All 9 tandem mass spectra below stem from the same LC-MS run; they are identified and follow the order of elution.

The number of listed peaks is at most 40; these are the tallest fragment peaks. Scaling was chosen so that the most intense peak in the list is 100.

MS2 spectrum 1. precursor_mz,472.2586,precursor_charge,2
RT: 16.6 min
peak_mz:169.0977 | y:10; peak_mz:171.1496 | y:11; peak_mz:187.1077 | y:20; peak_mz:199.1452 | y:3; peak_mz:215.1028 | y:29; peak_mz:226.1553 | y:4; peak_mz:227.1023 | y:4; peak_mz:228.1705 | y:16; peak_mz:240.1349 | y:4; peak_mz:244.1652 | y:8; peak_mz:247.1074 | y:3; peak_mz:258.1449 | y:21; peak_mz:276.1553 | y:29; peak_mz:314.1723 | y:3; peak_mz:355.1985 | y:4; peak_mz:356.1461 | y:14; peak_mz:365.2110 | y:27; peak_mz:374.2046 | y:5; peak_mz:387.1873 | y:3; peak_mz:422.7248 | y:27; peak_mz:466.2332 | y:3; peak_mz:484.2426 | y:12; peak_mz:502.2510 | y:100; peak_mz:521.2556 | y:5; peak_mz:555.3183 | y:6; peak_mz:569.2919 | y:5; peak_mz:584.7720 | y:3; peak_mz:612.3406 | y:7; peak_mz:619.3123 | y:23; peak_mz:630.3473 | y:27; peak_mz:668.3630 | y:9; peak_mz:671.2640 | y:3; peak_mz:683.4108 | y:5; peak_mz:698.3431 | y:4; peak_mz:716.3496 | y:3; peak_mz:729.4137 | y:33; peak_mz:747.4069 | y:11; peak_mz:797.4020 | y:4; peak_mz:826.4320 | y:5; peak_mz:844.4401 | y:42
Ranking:
1) VDVKPEEK: 0.99
Peak identities: 276.1553 y2, 502.2510 y4, 630.3473 y5, 729.4137 y6, 365.2110 y6^2, 844.4401 y7, 422.7248 y7^2, 215.1028 b2, 314.1723 b3, 668.3630 b6, 797.4020 b7, 258.1449 y2-H2O, 387.1873 y3-H2O, 484.2426 y4-H2O, 612.3406 y5-H2O, 826.4320 y7-H2O, 187.1077 a2, 226.1553 int. KP, 227.1023 int. PE, 228.1705 int. VK, 355.1985 int. KPE, 356.1461 int. PEE

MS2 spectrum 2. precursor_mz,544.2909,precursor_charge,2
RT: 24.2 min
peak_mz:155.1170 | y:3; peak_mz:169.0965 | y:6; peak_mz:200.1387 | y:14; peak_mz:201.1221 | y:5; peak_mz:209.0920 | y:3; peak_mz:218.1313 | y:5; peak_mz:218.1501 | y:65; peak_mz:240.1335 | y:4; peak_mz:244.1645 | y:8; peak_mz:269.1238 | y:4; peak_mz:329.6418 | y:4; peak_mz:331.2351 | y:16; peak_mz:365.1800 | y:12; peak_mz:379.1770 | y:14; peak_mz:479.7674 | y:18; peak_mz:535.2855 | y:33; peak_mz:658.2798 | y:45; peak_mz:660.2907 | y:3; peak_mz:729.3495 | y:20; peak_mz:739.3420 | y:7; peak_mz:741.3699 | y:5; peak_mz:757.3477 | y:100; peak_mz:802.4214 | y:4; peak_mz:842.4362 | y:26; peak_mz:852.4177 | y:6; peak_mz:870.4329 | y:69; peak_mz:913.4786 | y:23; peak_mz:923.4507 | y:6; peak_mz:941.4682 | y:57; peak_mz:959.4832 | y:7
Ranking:
1) EREENVLAK: 0.99
Peak identities: 218.1501 y2, 331.2351 y3, 479.7674 y8^2, 658.2798 b5, 329.6418 b5^2, 757.3477 b6, 379.1770 b6^2, 870.4329 b7, 941.4682 b8, 200.1387 y2-H2O, 201.1221 y2-NH3, 269.1238 b2-NH3, 739.3420 b6-H2O, 852.4177 b7-H2O, 923.4507 b8-H2O, 729.3495 a6, 842.4362 a7, 913.4786 a8, 535.2855 parent-H2O^2

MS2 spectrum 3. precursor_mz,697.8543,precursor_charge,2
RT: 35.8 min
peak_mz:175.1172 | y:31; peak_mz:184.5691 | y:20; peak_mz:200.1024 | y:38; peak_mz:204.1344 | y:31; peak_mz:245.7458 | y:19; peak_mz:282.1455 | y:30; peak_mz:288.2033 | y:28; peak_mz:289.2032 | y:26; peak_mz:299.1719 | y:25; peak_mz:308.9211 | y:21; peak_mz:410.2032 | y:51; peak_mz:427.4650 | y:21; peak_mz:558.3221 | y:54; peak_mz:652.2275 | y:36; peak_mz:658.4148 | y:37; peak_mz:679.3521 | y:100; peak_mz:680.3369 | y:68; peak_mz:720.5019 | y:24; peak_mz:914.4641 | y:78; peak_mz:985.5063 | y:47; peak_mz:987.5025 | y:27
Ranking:
1) [Gln->pyro-Glu]-QVAQAGGAGNPEKGK: 0.90
Peak identities: 204.1344 y2, 558.3221 y5, 914.4641 y10, 985.5063 y11, 282.1455 b3, 410.2032 b4, 299.1719 int. VAQ

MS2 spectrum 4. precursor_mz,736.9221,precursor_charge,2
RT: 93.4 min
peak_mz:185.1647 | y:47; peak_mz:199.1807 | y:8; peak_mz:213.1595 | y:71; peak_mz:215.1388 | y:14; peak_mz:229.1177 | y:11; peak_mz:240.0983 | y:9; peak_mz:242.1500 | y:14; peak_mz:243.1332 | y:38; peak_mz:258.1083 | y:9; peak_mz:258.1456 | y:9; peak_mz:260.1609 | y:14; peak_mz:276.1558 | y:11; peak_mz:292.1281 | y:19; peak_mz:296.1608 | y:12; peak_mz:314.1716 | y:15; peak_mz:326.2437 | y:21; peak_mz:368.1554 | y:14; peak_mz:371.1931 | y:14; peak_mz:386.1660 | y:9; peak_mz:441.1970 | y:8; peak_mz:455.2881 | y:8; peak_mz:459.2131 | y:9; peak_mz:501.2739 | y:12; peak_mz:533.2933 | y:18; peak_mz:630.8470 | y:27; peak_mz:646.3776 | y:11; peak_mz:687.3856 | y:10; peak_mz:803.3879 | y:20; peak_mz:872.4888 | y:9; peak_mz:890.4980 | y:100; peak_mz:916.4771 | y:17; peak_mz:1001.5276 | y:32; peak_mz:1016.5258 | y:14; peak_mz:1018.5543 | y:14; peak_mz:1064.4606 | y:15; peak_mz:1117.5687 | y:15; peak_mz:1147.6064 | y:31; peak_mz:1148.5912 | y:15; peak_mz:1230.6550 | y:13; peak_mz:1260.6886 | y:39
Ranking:
1) VLLEQPFIKEEK: 0.99
Peak identities: 276.1558 y2, 533.2933 y4, 646.3776 y5, 890.4980 y7, 1018.5543 y8, 1147.6064 y9, 1260.6886 y10, 630.8470 y10^2, 687.3856 y11^2, 213.1595 b2, 326.2437 b3, 455.2881 b4, 258.1456 y2-H2O, 872.4888 y7-H2O, 1001.5276 y8-NH3, 501.2739 y8-NH3^2, 185.1647 a2, 215.1388 int. LE-CO, 240.0983 int. EQ-H2O, 243.1332 int. LE, 258.1083 int. EQ, 371.1931 int. LEQ

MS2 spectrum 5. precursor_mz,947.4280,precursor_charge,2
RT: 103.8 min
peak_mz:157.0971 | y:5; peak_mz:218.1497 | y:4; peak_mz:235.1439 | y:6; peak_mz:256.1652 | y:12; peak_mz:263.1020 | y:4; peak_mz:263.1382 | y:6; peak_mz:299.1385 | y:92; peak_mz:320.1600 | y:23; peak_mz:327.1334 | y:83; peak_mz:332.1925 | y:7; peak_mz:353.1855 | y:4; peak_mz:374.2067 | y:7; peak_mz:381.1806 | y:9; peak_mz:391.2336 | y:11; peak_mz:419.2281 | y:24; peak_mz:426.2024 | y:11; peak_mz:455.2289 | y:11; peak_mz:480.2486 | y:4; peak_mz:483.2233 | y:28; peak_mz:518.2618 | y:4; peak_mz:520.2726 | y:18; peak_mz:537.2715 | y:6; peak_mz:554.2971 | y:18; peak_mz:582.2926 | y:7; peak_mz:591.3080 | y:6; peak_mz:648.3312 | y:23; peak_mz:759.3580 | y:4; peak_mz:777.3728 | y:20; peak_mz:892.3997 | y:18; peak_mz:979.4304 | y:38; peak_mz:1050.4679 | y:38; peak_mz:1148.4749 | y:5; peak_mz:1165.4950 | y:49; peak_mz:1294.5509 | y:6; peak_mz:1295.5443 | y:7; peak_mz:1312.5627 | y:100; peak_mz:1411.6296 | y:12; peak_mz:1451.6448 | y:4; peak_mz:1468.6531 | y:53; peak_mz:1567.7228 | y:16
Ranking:
1) YYVGVFDASDEGATSNAK: 0.99
Peak identities: 218.1497 y2, 332.1925 y3, 419.2281 y4, 520.2726 y5, 591.3080 y6, 648.3312 y7, 777.3728 y8, 892.3997 y9, 979.4304 y10, 1050.4679 y11, 1165.4950 y12, 1312.5627 y13, 1411.6296 y14, 1468.6531 y15, 1567.7228 y16, 327.1334 b2, 426.2024 b3, 483.2233 b4, 582.2926 b5, 759.3580 y8-H2O, 1148.4749 y12-NH3, 1294.5509 y13-H2O, 1295.5443 y13-NH3, 299.1385 a2, 455.2289 a4, 554.2971 a5, 157.0971 int. VG, 235.1439 int. YV-CO, 256.1652 int. VGV, 263.1020 int. FD, 263.1382 int. YV, 320.1600 int. YVG

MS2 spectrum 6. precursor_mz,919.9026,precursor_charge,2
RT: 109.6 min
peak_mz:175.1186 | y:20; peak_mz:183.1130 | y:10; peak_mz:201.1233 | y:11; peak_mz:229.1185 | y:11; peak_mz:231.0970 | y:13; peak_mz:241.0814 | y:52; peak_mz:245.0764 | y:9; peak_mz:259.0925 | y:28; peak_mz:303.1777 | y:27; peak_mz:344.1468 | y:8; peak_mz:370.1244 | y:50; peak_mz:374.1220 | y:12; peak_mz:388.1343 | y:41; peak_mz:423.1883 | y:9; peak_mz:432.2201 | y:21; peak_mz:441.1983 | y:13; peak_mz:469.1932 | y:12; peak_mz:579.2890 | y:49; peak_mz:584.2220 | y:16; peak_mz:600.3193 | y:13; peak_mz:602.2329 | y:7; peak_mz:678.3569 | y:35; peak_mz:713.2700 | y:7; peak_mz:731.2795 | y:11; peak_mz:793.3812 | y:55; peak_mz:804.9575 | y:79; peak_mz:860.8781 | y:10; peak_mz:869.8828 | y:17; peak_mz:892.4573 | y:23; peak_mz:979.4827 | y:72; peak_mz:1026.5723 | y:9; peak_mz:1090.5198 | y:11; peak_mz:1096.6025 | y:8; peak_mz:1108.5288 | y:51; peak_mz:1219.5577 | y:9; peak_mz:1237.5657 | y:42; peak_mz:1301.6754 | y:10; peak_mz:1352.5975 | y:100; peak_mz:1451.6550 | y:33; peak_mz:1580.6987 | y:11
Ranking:
1) EEEVDEESVDVFEQR: 0.99
Peak identities: 175.1186 y1, 303.1777 y2, 432.2201 y3, 579.2890 y4, 678.3569 y5, 793.3812 y6, 892.4573 y7, 979.4827 y8, 1108.5288 y9, 1237.5657 y10, 1352.5975 y11, 1451.6550 y12, 1580.6987 y13, 259.0925 b2, 388.1343 b3, 602.2329 b5, 731.2795 b6, 1090.5198 y9-H2O, 1219.5577 y10-H2O, 241.0814 b2-H2O, 370.1244 b3-H2O, 469.1932 b4-H2O, 584.2220 b5-H2O, 713.2700 b6-H2O, 231.0970 a2, 201.1233 int. EV-CO, 229.1185 int. EV, 245.0764 int. DE, 344.1468 int. EVD, 374.1220 int. DEE

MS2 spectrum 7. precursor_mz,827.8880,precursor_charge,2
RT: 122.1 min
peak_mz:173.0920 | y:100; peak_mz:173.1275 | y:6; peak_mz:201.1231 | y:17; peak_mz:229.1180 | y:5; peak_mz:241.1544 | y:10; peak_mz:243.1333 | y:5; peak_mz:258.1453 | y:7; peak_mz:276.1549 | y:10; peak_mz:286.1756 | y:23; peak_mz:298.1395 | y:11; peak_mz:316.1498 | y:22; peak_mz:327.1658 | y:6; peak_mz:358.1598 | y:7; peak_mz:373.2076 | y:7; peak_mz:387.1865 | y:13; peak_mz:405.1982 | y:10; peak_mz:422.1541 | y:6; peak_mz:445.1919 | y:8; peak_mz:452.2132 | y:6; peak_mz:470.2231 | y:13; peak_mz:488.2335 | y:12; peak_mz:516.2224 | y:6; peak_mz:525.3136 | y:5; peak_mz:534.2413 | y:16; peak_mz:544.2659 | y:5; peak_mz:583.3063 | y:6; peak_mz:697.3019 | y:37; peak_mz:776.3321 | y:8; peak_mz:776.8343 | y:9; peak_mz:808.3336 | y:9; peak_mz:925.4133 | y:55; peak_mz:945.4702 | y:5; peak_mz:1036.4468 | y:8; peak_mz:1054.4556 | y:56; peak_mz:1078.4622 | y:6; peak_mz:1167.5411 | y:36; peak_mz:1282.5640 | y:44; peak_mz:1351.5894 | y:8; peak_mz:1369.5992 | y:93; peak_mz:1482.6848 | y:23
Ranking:
1) TALSDLEVEYEEEK: 0.99
Peak identities: 276.1549 y2, 405.1982 y3, 534.2413 y4, 697.3019 y5, 925.4133 y7, 1054.4556 y8, 1167.5411 y9, 1282.5640 y10, 1369.5992 y11, 1482.6848 y12, 173.0920 b2, 286.1756 b3, 373.2076 b4, 488.2335 b5, 258.1453 y2-H2O, 387.1865 y3-H2O, 808.3336 y6-H2O, 1036.4468 y8-H2O, 1351.5894 y11-H2O, 470.2231 b5-H2O, 583.3063 b6-H2O, 173.1275 int. LS-CO, 201.1231 int. LS, 229.1180 int. DL, 243.1333 int. LE, 298.1395 int. LSD-H2O, 316.1498 int. LSD, 358.1598 int. DLE, 422.1541 int. EYE, 445.1919 int. SDLE

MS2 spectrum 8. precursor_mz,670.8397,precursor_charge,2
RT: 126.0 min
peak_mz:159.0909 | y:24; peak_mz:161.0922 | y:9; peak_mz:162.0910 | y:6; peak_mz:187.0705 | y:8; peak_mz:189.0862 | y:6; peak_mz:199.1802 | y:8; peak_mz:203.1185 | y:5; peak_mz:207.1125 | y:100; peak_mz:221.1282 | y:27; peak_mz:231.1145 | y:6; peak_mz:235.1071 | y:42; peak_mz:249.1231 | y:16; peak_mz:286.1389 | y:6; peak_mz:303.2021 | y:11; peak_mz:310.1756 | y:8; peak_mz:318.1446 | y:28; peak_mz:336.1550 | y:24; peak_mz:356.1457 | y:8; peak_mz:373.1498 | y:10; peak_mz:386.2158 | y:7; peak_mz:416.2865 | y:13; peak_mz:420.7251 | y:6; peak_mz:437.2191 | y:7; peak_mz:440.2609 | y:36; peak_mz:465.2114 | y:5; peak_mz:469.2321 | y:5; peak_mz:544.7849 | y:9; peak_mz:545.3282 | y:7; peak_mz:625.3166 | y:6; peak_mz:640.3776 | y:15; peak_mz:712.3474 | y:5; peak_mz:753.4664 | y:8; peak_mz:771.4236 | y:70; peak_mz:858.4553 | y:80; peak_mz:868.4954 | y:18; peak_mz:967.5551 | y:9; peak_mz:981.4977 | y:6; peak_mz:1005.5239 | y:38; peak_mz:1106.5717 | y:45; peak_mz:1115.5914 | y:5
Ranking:
1) SFTFSPEELGVK: 0.99
Peak identities: 303.2021 y3, 416.2865 y4, 545.3282 y5, 771.4236 y7, 386.2158 y7^2, 858.4553 y8, 1005.5239 y9, 1106.5717 y10, 235.1071 b2, 336.1550 b3, 420.7251 y8-H2O^2, 544.7849 y10-H2O^2, 318.1446 b3-H2O, 465.2114 b4-H2O, 207.1125 a2, 221.1282 int. FT-CO, 231.1145 int. FT-H2O, 249.1231 int. FT, 356.1457 int. PEE, 469.2321 int. PEEL, 625.3166 int. PEELGV

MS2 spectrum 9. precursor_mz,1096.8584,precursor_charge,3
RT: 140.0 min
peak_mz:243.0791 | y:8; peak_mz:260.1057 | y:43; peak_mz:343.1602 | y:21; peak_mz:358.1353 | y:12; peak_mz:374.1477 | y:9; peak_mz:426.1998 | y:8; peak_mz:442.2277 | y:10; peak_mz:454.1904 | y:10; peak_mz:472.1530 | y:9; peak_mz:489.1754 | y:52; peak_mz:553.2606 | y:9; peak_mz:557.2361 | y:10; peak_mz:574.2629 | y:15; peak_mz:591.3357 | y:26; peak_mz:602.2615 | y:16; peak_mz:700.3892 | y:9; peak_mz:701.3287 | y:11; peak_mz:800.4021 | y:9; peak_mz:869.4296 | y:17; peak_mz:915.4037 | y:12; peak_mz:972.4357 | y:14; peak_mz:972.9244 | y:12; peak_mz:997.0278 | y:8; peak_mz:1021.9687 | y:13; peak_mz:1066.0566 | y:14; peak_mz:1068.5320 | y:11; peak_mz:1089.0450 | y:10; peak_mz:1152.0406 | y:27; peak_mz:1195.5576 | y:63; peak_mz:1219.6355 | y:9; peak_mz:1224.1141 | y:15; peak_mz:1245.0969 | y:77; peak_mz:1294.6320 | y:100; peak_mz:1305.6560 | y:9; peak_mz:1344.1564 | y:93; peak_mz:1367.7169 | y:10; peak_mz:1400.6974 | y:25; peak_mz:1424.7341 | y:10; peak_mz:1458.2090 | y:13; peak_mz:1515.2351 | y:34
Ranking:
1) MQNDIVVVSIFVNPTQFGEGEDYDRYPR: 0.90
Peak identities: 591.3357 y4, 869.4296 y6, 915.4037 y15^2, 972.4357 y16^2, 1021.9687 y17^2, 1152.0406 y19^2, 1195.5576 y20^2, 1245.0969 y21^2, 1294.6320 y22^2, 1344.1564 y23^2, 1400.6974 y24^2, 1458.2090 y25^2, 1515.2351 y26^2, 260.1057 b2, 374.1477 b3, 489.1754 b4, 602.2615 b5, 701.3287 b6, 800.4021 b7, 243.0791 b2-NH3, 472.1530 b4-NH3, 574.2629 a5, 343.1602 int. NDI, 358.1353 int. QND, 442.2277 int. NDIV

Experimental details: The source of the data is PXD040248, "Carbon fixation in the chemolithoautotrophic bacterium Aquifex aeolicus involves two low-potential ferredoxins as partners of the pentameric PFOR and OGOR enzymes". Origin (species): Aquifex aeolicus. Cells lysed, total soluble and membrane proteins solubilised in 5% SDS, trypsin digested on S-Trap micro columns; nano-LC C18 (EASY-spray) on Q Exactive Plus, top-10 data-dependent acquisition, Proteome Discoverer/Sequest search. The enzyme used for digestion was trypsin. Spectra were acquired by HCD fragmentation.